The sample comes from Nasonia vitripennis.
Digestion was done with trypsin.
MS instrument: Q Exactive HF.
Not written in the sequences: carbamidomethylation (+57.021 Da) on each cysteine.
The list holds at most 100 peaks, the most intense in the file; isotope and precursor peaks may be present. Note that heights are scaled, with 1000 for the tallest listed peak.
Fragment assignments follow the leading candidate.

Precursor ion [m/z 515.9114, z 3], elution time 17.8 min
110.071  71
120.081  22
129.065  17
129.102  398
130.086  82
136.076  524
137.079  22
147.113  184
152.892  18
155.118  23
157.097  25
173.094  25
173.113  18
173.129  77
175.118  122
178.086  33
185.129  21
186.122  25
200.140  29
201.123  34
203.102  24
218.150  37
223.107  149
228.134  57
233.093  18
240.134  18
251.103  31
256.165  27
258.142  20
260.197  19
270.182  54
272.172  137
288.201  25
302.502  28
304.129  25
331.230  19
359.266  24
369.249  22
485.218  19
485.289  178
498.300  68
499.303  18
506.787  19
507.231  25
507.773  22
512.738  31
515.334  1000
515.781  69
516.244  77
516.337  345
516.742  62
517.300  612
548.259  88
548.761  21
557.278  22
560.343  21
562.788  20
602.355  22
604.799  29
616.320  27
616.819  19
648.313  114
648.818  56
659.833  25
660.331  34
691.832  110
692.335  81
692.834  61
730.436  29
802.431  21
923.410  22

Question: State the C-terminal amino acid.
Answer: K = lysine.

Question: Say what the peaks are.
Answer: 129.10 y(1)-H2O+; 130.09 y(1)-NH3+; 136.08 Y immonium; 137.08 Y immonium isotope; 147.11 y(1)+; 173.09 int. AT; 173.13 int. SL-CO; 185.13 int. LA; 201.12 int. SL; 223.11 a(2)+; 233.09 b(2)-H2O+; 251.10 b(2)+; 258.14 y(2)-H2O+; 512.74 y(8)++; 548.26 y(9)++; 548.76 y(9)++ isotope; 604.80 y(10)++; 616.32 y(11)-CH4SO++; 616.82 y(11)-CH4SO++ isotope; 648.31 y(11)++; 648.82 y(11)++ isotope; 659.83 y(12)-CH4SO++; 660.33 y(12)-CH4SO++ isotope; 691.83 y(12)++; 692.34 y(12)++ isotope; 692.83 y(12)++ 2nd isotope

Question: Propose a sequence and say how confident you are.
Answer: YSSLATNETM[+15.9949]REK (firm, 99%)